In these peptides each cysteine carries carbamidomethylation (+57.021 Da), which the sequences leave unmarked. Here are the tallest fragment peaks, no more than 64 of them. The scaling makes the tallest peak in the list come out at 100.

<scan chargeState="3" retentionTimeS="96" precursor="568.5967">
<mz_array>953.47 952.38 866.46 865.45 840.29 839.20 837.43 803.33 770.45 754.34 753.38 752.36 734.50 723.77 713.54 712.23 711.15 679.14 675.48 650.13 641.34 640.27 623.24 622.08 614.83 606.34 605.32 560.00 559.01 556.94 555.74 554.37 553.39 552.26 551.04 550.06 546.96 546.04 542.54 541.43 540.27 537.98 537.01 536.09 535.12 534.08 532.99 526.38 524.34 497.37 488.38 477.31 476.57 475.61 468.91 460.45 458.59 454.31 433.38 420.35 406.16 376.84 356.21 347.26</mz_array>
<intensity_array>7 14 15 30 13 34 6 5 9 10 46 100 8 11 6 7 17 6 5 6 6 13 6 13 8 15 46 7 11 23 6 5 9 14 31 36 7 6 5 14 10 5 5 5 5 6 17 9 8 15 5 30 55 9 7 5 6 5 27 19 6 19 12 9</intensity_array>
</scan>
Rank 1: (+27.99)-M(+15.99)TESFAQLFEESLK
P(correct): 85%
PTMs: formylation on the N-terminus and oxidation on M1
Calculated mass: 1702.7760 Da
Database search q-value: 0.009
Neutral mass: 1702.768 Da
Order taken from the database: M1-E3, S4-F5, S12-K14
Peaks accounted for:
347.26 y3+
376.84 y6++
406.16 b3+
420.35 b7++
433.38 y7++
476.57 b8++
497.37 y8++
532.99 y9++
541.43 b9-H2O++
550.06 b9++
605.32 y5+
614.83 b10++
640.27 b5+
641.34 b5+ iso1
711.15 b6+
712.23 b6+ iso1
752.36 y6+
753.38 y6+ iso1
770.45 b13-H2O++
839.20 b7+
840.29 b7+ iso1
865.45 y7+
866.46 y7+ iso1
952.38 b8+
953.47 b8+ iso1

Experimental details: Digestion of the proteins employed trypsin. Acquisition instrument: LTQ Orbitrap Velos. Fragment tolerance: 0.5 m/z.